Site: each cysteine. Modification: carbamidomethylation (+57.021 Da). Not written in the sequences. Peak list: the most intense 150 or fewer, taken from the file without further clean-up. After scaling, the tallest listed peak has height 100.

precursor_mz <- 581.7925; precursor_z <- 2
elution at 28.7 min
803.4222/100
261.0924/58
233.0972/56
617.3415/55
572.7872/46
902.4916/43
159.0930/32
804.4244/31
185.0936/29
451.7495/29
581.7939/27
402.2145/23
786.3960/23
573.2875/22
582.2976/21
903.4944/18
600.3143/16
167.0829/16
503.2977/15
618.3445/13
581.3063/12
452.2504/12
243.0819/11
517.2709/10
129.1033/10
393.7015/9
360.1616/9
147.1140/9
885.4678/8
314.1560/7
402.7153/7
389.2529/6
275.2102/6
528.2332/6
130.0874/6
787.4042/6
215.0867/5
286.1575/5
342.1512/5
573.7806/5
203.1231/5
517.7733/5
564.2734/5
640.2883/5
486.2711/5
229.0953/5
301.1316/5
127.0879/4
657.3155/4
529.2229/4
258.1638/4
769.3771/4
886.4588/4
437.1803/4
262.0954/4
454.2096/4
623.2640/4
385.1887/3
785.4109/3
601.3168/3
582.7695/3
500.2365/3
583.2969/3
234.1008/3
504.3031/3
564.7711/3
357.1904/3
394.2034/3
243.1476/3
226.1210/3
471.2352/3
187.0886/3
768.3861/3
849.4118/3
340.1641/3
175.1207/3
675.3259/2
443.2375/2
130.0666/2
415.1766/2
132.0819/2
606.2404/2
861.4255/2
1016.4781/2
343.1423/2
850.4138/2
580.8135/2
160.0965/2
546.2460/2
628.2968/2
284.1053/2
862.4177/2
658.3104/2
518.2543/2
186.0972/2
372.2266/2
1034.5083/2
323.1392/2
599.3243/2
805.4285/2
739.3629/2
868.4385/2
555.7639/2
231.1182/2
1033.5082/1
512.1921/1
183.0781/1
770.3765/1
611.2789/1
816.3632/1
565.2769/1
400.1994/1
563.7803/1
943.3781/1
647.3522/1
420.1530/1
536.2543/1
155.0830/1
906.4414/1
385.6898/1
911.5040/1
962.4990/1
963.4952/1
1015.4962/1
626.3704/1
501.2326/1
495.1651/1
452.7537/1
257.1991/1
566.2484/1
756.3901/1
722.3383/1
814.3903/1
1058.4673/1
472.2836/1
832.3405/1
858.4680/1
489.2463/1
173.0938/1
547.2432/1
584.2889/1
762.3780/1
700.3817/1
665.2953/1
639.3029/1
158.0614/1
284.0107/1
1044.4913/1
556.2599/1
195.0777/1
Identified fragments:
ion	m/z
y1 +K	147.11
y2 +K	275.21
y3 +N	389.25
y4 +N	503.30
y5 +N	617.34
y6 +W	803.42
y6 2+	402.21
y7 +V	902.49
y7 2+	451.75
y8 2+ +M	517.27
b2 +EM	261.09
b3 +V	360.16
b4 +W	546.25
b8	1016.48
y1-H2O	129.10
y1-NH3	130.09
y2-H2O	257.20
y3-NH3	372.23
y4-NH3	486.27
y5-NH3	600.31
y6-NH3	786.40
y6-NH3 2+	393.70
y7-NH3	885.47
y7-NH3 2+	443.24
b2-H2O	243.08
b3-H2O	342.15
b4-H2O	528.23
a2	233.10
prec-H2O 2+	572.79
prec 2+	581.79
MV-CO internal	203.12
NN internal	229.10
MV internal	231.12
NK internal	243.15
VW-CO internal	258.16
VW internal	286.16
WN internal	301.13
NNK internal	357.19
VWN internal	400.20
WNN internal	415.18
NNNK internal	471.24
WNNN internal	529.22
immonium W	159.09
immonium W M+1	160.10
a2 M+1	234.10
b2 M+1	262.10
y6-NH3 2+ M+1	394.20
y6 2+ M+1	402.72
y7 2+ M+1	452.25
y7 2+ M+2	452.75
y4 M+1	504.30
y8 2+ M+1	517.77
prec-H2O 2+ M+1	573.29
prec 2+ M+1	582.30
y5-NH3 M+1	601.32
y5 M+1	618.34
y6-NH3 M+1	787.40
y6 M+1	804.42
y6 M+2	805.43
y7 M+1	903.49
First choice: EMVWNNNKK
P(correct): 0.99
Runners-up: nothing close
Modifications: none
Chemical formula: C50H79N15O15S
Calculated monoisotopic mass: 1161.5601 Da
Explained intensity: 79%
Bond coverage: 8 of 8
Species: Homo sapiens
Stretches of unproven order: none

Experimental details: The sample was sourced from Homo sapiens. The digesting enzyme was trypsin. Method used for fragmentation: HCD.